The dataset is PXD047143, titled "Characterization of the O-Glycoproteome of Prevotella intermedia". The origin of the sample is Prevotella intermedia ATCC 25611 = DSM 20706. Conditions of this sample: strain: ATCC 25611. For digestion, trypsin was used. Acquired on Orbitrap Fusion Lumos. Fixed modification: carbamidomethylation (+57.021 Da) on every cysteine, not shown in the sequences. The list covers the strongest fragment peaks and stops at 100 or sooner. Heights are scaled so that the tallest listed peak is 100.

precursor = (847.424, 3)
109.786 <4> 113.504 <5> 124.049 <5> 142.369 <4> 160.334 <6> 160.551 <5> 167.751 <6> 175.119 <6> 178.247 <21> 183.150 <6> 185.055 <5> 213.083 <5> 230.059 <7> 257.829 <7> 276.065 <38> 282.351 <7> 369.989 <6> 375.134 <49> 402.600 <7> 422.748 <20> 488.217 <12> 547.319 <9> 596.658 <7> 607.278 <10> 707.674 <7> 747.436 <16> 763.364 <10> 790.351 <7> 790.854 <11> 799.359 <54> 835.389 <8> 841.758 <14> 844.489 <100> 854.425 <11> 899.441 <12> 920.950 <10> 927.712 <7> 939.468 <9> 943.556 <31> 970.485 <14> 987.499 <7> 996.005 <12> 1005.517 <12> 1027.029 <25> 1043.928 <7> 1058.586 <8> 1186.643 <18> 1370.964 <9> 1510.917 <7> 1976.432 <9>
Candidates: {"CDVILVSDTSLIGADVPSITTGLR with a calcium ion in place of two protons (+37.947 Da); the site is not settled": "fairly high"}
Observed mass: 2539.250 Da
Peak identities: 175.119 = y1; 547.319 = y5; 747.436 = y7; 844.489 = y8; 422.748 = y8(2+); 943.556 = y9; 1058.586 = y10; 1186.643 = y12; 920.950 = y18(2+); 970.485 = y19(2+); 1027.029 = y20(2+); 276.065 = b2; 375.134 = b3; 488.217 = b4